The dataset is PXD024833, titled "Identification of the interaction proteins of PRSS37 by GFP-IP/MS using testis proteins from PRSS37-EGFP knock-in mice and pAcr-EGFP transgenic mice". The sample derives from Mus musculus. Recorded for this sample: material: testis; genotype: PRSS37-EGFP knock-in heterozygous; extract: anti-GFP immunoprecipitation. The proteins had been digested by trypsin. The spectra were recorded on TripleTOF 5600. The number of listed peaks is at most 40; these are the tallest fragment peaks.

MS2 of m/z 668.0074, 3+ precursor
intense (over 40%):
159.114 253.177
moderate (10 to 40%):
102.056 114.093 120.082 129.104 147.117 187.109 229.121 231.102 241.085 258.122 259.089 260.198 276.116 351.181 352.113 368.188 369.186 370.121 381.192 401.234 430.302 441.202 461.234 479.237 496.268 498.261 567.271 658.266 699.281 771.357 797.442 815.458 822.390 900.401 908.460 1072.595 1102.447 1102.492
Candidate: SVEEEVEQEKQAADGIIK [90%]
Modifications: none; Molecular formula: C84H140N22O34; Theoretical neutral mass: 2000.9902 Da; Bond coverage: 5 of 17; Protein: Intraflagellar transport protein 74 homolog (Ift74, Q8BKE9); Location: 203-220; Protein's organism: Mus musculus
Annotated peaks: 102.056 -> Imm-E; 129.104 -> y1-18; 159.114 -> a2; 187.109 -> b2; 260.198 -> y2; 430.302 -> y4; 797.442 -> y8-18; 815.458 -> y8; 908.460 -> y16(2+); 1072.595 -> y10